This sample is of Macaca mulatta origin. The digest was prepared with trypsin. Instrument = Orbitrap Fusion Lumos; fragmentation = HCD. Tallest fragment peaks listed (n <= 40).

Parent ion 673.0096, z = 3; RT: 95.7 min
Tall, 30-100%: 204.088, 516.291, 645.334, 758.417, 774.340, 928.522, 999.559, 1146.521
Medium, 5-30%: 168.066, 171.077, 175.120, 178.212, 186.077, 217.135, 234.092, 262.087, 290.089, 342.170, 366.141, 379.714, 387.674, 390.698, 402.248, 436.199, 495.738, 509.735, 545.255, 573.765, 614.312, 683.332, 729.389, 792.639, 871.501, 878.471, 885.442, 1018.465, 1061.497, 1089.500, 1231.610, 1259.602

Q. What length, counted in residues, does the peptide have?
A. Its length is 18 residues.

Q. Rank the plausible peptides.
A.
1) C(cam)TPRVC(cam)PFAGILENGAVR: 99%

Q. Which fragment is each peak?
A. 175.12 -> y1; 234.09 -> a2; 262.09 -> b2; 379.71 -> y7(2+); 387.67 -> b6(2+); 402.25 -> y4; 436.20 -> b7(2+); 509.74 -> b8(2+); 516.29 -> y5; 545.26 -> b9(2+); 573.77 -> b10(2+); 614.31 -> b5; 645.33 -> y6; 758.42 -> y7; 774.34 -> b6; 871.50 -> y8; 878.47 -> y16(2+); 928.52 -> y9; 999.56 -> y10; 1018.47 -> b8; 1089.50 -> b9; 1146.52 -> b10; 1231.61 -> a11; 1259.60 -> b11

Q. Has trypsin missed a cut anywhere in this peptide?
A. 1 (after R4).

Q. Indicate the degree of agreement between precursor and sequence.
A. The theoretical value, m/z 673.0084, yields a relative error of +1.8 ppm.